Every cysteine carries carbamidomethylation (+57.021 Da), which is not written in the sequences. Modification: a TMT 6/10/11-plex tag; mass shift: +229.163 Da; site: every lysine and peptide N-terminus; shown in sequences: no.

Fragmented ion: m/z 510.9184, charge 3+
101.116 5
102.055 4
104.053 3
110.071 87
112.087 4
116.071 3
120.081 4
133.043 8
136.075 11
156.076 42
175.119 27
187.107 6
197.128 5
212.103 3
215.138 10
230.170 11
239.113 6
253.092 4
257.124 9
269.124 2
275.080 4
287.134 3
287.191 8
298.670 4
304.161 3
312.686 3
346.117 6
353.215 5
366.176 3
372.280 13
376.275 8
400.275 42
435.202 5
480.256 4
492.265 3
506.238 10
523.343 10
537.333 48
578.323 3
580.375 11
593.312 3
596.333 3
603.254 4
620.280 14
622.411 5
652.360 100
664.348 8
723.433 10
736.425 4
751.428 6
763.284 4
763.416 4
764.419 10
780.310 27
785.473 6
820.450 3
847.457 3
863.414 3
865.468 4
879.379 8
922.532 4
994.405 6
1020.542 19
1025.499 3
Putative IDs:
* GLHDVCNAMER (high)
Chemical formula: C59[13C]4H104N19[15N]O20S2 | Theoretical neutral mass: 1529.7282 Da | Mass error: +3.4 ppm | Backbone bonds with an ion: 10 of 10 | Protein: Serine/threonine kinase-like domain-containing protein STKLD1 (NEMVEDRAFT_v1g204287, A7RZ36) | Position in protein: 438-448 | Organism: Nematostella vectensis | Measured neutral mass: 1529.733 Da | Stretches of unproven order: none
Assignments:
  102.055 imm E
  104.053 imm M
  110.071 imm H
  112.087 imm R-NH3
  133.043 imm C(cam)
  175.119 y1
  230.170 intact tag
  253.092 int HD
  275.080 int CN
  287.134 y2-NH3
  287.191 b1
  304.161 y2
  346.117 int CNA
  366.176 int LHD
  372.280 a2
  400.275 b2
  435.202 y3
  506.238 y4
  537.333 b3
  603.254 y5-NH3
  620.280 y5
  652.360 b4
  723.433 a5
  751.428 b5
  763.284 y6-NH3
  780.310 y6
  879.379 y7
  994.405 y8
  1025.499 b7

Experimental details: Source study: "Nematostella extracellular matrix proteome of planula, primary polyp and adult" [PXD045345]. The origin of the sample is Nematostella vectensis. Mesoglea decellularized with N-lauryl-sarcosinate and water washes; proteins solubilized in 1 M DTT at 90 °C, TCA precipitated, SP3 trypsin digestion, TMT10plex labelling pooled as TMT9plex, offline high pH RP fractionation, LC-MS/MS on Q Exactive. Experimental condition: material: decellularized mesoglea (extracellular matrix). The enzyme used for digestion was trypsin. The data come from Q Exactive.